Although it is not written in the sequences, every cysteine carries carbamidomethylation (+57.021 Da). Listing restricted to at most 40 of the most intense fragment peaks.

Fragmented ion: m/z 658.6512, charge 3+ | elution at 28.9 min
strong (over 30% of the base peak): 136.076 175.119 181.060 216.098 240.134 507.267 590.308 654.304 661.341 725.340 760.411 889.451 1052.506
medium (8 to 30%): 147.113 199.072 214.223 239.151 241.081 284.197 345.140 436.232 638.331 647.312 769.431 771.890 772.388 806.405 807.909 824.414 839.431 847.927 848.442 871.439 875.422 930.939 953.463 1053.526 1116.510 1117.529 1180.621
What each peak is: 175.12 is y1 +R | 436.23 is y3 +NF | 507.27 is y4 +A | 654.30 is y5 +M[+15.9949] | 725.34 is y6 +A | 824.41 is y7 +V | 1116.51 is y9 +YE | 216.10 is b2 +SQ | 345.14 is b3 +E | 590.31 is y5-CH4SO | 661.34 is y6-CH4SO | 760.41 is y7-CH4SO | 889.45 is y8-CH4SO | 806.41 is y13-H2O 2+ | 199.07 is b2-NH3 | 136.08 is imm Y
Leading candidate: SQEEQKKYEVAM[+15.9949]ANFR, probability 0.99
Calculated mass: 1972.9313 Da
Precursor error: +0.3 ppm
Explained intensity: 58%
Backbone bonds with an ion: 9 of 15
Neutral mass: 1972.932 Da
Order taken from the database: S1-Q2, E4-K7, Y8-E9, N14-F15

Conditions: The sample is from Dreissena polymorpha. Protease: trypsin. Measurements were performed with Q Exactive as the instrument.